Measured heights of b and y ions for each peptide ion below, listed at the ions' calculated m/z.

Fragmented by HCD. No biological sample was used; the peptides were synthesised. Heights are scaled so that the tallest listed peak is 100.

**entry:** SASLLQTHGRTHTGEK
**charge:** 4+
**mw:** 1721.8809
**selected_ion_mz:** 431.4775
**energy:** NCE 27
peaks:
147.113 = 12 [y1] / 159.076 = 28 [b2] / 246.108 = 4 [b3] / 276.155 = 1 [y2] / 333.177 = 2 [y3] / 341.509 = 2 [y9^3+] /
375.192 = 2 [y10^3+] / 434.225 = 4 [y4] / 443.230 = 9 [y8^2+] / 455.573 = 37 [y12^3+] / 493.267 = 13 [y13^3+] / 511.760 = 12 [y9^2+] /
522.278 = 53 [y14^3+] / 526.286 = 6 [b10^2+] / 545.957 = 6 [y15^3+] / 562.284 = 33 [y10^2+] / 626.313 = 50 [y11^2+] / 682.855 = 100 [y12^2+] /
739.397 = 8 [y13^2+] / 885.454 = 2 [y8]
//

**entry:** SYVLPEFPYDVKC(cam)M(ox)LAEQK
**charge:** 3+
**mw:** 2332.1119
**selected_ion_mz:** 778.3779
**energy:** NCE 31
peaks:
147.113 = 3 [y1] / 251.103 = 100 [b2] / 275.171 = 8 [y2] / 350.171 = 70 [b3] / 404.214 = 5 [y3] / 463.255 = 4 [b4] /
475.251 = 6 [y4] / 512.252 = 1 [y8^2+] / 561.786 = 3 [y9^2+] / 588.335 = 3 [y5] / 619.299 = 1 [y10^2+] / 700.831 = 1 [y11^2+] /
735.371 = 2 [y6] / 749.357 = 31 [y12^2+] / 822.892 = 25 [y13^2+] / 887.413 = 4 [y14^2+] / 895.401 = 7 [y7] / 935.939 = 54 [y15^2+] /
992.481 = 9 [y16^2+] / 1023.496 = 8 [y8] / 1042.016 = 2 [y17^2+] / 1122.565 = 7 [y9] / 1237.592 = 3 [y10] / 1400.655 = 2 [y11] /
1497.708 = 15 [y12] / 1644.776 = 1 [y13]
//

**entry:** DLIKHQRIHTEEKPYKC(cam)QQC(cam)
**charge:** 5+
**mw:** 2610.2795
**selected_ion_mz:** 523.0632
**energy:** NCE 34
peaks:
179.048 = 100 [y1] / 229.118 = 31 [b2] / 307.107 = 3 [y2] / 342.202 = 3 [b3] / 381.224 = 2 [b9^3+] / 446.262 = 2 [b7^2+] /
457.921 = 3 [b11^3+] / 492.207 = 2 [y7^2+] / 500.935 = 2 [b12^3+] / 543.634 = 5 [b13^3+] / 571.333 = 19 [b9^2+] / 630.339 = 5 [b15^3+] /
673.037 = 4 [b16^3+] / 686.378 = 10 [b11^2+] / 714.670 = 6 [y16^3+] / 723.291 = 4 [y5] / 726.381 = 3 [b17^3+] / 750.900 = 15 [b12^2+] /
769.067 = 6 [b18^3+] / 814.947 = 9 [b13^2+] / 983.407 = 4 [y7]
//

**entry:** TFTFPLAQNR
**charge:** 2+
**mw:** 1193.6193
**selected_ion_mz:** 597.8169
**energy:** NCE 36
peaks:
175.119 = 6 [y1] / 249.123 = 31 [b2] / 289.162 = 2 [y2] / 349.701 = 16 [y6^2+] / 350.171 = 9 [b3] / 417.220 = 4 [y3] /
423.235 = 1 [y7^2+] / 488.258 = 14 [y4] / 601.342 = 12 [y5] / 698.394 = 100 [y6] / 845.463 = 19 [y7] / 946.510 = 32 [y8] /
1093.579 = 1 [y9]
//

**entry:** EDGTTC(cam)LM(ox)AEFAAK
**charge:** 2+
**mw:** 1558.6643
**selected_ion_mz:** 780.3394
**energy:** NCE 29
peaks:
147.113 = 66 [y1] / 218.150 = 39 [y2] / 245.077 = 10 [b2] / 289.187 = 37 [y3] / 403.146 = 15 [b4] / 436.255 = 47 [y4] /
528.746 = 39 [y9^2+] / 565.298 = 22 [y5] / 579.270 = 35 [y10^2+] / 636.335 = 62 [y6] / 783.371 = 100 [y7] / 896.455 = 69 [y8] /
1056.485 = 85 [y9] / 1157.533 = 52 [y10] / 1258.581 = 8 [y11] / 1315.602 = 11 [y12]
//

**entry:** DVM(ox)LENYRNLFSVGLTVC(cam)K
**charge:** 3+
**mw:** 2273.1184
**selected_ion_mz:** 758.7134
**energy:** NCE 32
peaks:
136.075 = 24 [imm Y] / 147.113 = 22 [y1] / 215.103 = 43 [b2] / 307.143 = 100 [y2] / 362.138 = 78 [b3] / 406.212 = 20 [y3] /
507.260 = 41 [y4] / 576.261 = 25 [b9^2+] / 620.344 = 18 [y5] / 632.803 = 17 [b10^2+] / 677.365 = 99 [y6] / 776.433 = 24 [y7] /
778.916 = 9 [y13^2+] / 835.938 = 51 [y14^2+] / 863.466 = 78 [y8] / 900.459 = 70 [y15^2+] / 957.001 = 94 [y16^2+] / 1010.534 = 35 [y9] /
1030.519 = 41 [y17^2+] / 1151.515 = 25 [b9] / 1264.599 = 25 [b10]
//

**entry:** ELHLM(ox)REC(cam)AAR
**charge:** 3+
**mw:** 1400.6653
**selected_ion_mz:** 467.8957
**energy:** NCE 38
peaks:
175.119 = 100 [y1] / 243.134 = 8 [b2] / 246.156 = 20 [y2] / 317.193 = 29 [y3] / 380.193 = 38 [b3] / 381.687 = 46 [y6^2+] /
455.205 = 29 [y7^2+] / 463.232 = 3 [b7^2+] / 477.224 = 50 [y4] / 511.747 = 46 [y8^2+] / 580.277 = 16 [y9^2+] / 606.266 = 52 [y5]
//

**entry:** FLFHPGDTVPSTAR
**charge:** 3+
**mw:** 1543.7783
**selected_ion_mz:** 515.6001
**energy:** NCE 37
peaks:
175.119 = 10 [y1] / 246.156 = 2 [y2] / 261.160 = 5 [b2] / 266.148 = 25 [y5^2+] / 347.204 = 8 [y3] / 407.698 = 1 [b7^2+] /
408.228 = 1 [b3] / 434.236 = 31 [y4] / 458.222 = 1 [b8^2+] / 500.757 = 1 [y10^2+] / 531.289 = 100 [y5] / 545.287 = 16 [b4] /
569.286 = 1 [y11^2+] / 630.357 = 1 [y6] / 642.340 = 1 [b5] / 699.361 = 1 [b6] / 699.362 = 1 [y13^2+] / 731.405 = 2 [y7] /
814.388 = 8 [b7] / 846.432 = 1 [y8] / 903.453 = 1 [y9] / 915.436 = 9 [b8] / 1000.506 = 7 [y10] / 1014.504 = 1 [b9]
//

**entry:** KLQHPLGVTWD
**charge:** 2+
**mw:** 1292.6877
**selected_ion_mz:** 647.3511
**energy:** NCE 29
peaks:
134.045 = 60 [y1] / 242.186 = 27 [b2] / 320.124 = 76 [y2] / 370.245 = 15 [b3] / 387.735 = 21 [b7^2+] / 421.172 = 25 [y3] /
437.269 = 22 [b8^2+] / 487.793 = 35 [b9^2+] / 507.304 = 91 [b4] / 580.832 = 46 [b10^2+] / 717.441 = 39 [b6] / 787.398 = 51 [y7] /
873.531 = 81 [b8] / 974.578 = 100 [b9]
//

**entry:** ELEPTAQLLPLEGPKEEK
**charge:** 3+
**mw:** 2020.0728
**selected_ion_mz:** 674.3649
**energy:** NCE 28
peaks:
147.113 = 12 [y1] / 243.134 = 26 [b2] / 276.155 = 5 [y2] / 344.187 = 6 [y6^2+] / 372.177 = 11 [b3] / 513.777 = 32 [y9^2+] /
570.319 = 19 [y10^2+] / 626.861 = 10 [y11^2+] / 630.346 = 9 [y5] / 687.367 = 9 [y6] / 690.890 = 13 [y12^2+] / 726.409 = 17 [y13^2+] /
769.373 = 5 [b7] / 776.933 = 11 [y14^2+] / 825.459 = 100 [y15^2+] / 882.457 = 6 [b8] / 889.980 = 21 [y16^2+] / 1026.547 = 41 [y9] /
1139.631 = 8 [y10]
//

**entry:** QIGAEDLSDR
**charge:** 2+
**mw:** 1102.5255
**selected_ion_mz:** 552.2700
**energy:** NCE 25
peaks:
175.119 = 9 [y1] / 242.150 = 23 [b2] / 290.146 = 5 [y2] / 299.171 = 2 [b3] / 367.669 = 3 [y6^2+] / 370.208 = 2 [b4] /
377.178 = 27 [y3] / 403.188 = 3 [y7^2+] / 431.699 = 9 [y8^2+] / 488.241 = 4 [y9^2+] / 490.262 = 23 [y4] / 499.251 = 1 [b5] /
605.289 = 49 [y5] / 614.278 = 1 [b6] / 734.332 = 49 [y6] / 805.369 = 8 [y7] / 862.390 = 100 [y8] / 975.474 = 7 [y9]
//

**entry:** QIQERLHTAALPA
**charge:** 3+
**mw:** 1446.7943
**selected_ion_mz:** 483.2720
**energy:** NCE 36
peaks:
187.108 = 100 [y2] / 242.150 = 4 [b2] / 453.251 = 14 [b7^2+] / 503.775 = 22 [b8^2+] / 539.294 = 25 [b9^2+] / 539.804 = 5 [y10^2+] /
574.812 = 17 [b10^2+] / 655.352 = 2 [b5] / 768.436 = 9 [b6] / 905.495 = 6 [b7] / 1148.617 = 3 [b10]
//

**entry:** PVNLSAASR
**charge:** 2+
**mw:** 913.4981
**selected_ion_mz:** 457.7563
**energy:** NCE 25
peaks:
175.119 = 4 [y1] / 197.128 = 59 [b2] / 311.171 = 25 [b3] / 333.188 = 4 [y3] / 359.696 = 2 [y7^2+] / 404.225 = 10 [y4] /
409.230 = 1 [y8^2+] / 424.255 = 10 [b4] / 491.257 = 41 [y5] / 511.287 = 3 [b5] / 582.325 = 2 [b6] / 604.341 = 19 [y6] /
718.384 = 100 [y7] / 817.453 = 17 [y8]
//